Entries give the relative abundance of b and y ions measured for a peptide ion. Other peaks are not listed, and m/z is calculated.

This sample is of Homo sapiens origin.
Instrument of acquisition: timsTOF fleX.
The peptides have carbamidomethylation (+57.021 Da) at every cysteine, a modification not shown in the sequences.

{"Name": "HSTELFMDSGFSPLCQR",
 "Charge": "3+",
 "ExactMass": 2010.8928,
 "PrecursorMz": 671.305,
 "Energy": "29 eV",
 "mz": [846.381, 894.408, 907.445, 961.408, 964.467, 1048.440, 1051.499, 1105.462, 1166.526],
 "i": [250, 423, 827, 1000, 356, 336, 135, 212, 836],
 "annotation": ["b7", "y15++", "y7", "b8", "y8", "b9", "y9", "b10", "y10"]}

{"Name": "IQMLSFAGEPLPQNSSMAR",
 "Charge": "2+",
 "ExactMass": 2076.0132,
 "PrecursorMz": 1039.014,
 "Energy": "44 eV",
 "mz": [793.362, 890.415, 977.476, 1003.499, 1074.529, 1100.552],
 "i": [474, 105, 579, 105, 1000, 295],
 "annotation": ["y7", "y8", "b9", "y9", "b10", "y10"]}

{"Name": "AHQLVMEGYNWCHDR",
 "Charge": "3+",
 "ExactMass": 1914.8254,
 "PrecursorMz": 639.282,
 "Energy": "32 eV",
 "mz": [587.235, 745.321, 854.372, 866.419, 887.358, 1029.482, 1050.421, 1107.443, 1143.525, 1236.485, 1329.604],
 "i": [719, 1000, 922, 625, 344, 219, 312, 906, 531, 875, 188],
 "annotation": ["y4", "b12++", "y13++", "b8", "y6", "b9", "y7", "y8", "b10", "y9", "b11"]}

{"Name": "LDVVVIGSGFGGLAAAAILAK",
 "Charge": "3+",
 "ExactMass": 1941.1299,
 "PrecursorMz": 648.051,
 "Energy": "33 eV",
 "mz": [841.551, 898.572, 955.594, 987.551, 1044.572, 1101.594, 1102.662],
 "i": [286, 224, 1000, 898, 551, 877, 428],
 "annotation": ["y9", "y10", "y11", "b10", "b11", "b12", "y12"]}

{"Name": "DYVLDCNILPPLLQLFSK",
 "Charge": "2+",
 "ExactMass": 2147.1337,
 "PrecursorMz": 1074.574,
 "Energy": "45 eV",
 "mz": [880.351, 945.577, 993.435, 1042.630, 1106.519, 1155.714],
 "i": [232, 224, 1000, 648, 488, 448],
 "annotation": ["b7", "y8", "b8", "y9", "b9", "y10"]}

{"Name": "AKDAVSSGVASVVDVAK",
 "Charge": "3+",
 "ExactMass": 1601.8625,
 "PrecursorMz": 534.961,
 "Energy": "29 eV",
 "mz": [630.382, 788.451, 815.426, 886.463, 887.520, 944.541, 973.495, 1031.573, 1072.563],
 "i": [556, 968, 571, 793, 746, 698, 1000, 159, 381],
 "annotation": ["y6", "y8", "b9", "b10", "y9", "y10", "b11", "y11", "b12"]}

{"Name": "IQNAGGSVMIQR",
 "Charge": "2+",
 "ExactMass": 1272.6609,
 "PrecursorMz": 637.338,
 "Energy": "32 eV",
 "mz": [628.305, 847.445, 858.414, 918.483, 971.498, 1032.526, 1099.556],
 "i": [248, 248, 376, 208, 342, 1000, 275],
 "annotation": ["b7", "y8", "b9", "y9", "b10", "y10", "b11"]}

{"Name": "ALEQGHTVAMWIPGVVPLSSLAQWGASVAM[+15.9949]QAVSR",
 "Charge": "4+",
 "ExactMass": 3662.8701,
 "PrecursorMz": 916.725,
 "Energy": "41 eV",
 "mz": [669.337, 746.374, 845.443, 877.456, 907.463, 964.488, 988.007, 1035.525, 1038.504, 1092.547],
 "i": [544, 214, 482, 554, 393, 491, 1000, 116, 634, 500],
 "annotation": ["b12++", "b14++", "b16++", "y8", "b9", "y9", "y19++", "y10", "b10", "y11"]}

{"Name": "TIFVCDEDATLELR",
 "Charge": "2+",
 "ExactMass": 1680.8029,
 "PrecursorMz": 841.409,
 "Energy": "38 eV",
 "mz": [621.307, 946.484, 980.403, 1051.440, 1061.511, 1221.542],
 "i": [982, 1000, 509, 860, 351, 404],
 "annotation": ["b5", "y8", "b8", "b9", "y9", "y10"]}

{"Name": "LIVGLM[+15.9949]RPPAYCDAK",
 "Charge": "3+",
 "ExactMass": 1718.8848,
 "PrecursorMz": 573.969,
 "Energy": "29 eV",
 "mz": [727.308, 803.908, 824.361, 921.413, 1077.515],
 "i": [1000, 907, 444, 407, 407],
 "annotation": ["y6", "y14++", "y7", "y8", "y9"]}

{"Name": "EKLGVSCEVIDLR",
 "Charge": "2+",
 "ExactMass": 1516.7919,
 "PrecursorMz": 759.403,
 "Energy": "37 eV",
 "mz": [903.424, 904.456, 991.488, 1090.556, 1115.577, 1147.578],
 "i": [208, 189, 1000, 924, 924, 490],
 "annotation": ["b8", "y7", "y8", "y9", "b10", "y10"]}

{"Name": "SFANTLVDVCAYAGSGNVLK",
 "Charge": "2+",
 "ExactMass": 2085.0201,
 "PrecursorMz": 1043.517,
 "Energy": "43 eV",
 "mz": [848.415, 908.484, 947.483, 979.521, 1107.514, 1139.551],
 "i": [480, 440, 1000, 640, 200, 240],
 "annotation": ["b8", "y9", "b9", "y10", "b10", "y11"]}

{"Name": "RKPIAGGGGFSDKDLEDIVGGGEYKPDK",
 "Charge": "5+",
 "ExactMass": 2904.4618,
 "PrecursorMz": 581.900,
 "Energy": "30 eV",
 "mz": [872.437, 893.436, 950.458, 978.513, 1028.564, 1049.526, 1162.610],
 "i": [1000, 873, 793, 159, 349, 460, 317],
 "annotation": ["b17++", "y8", "y9", "b19++", "b11", "y10", "y11"]}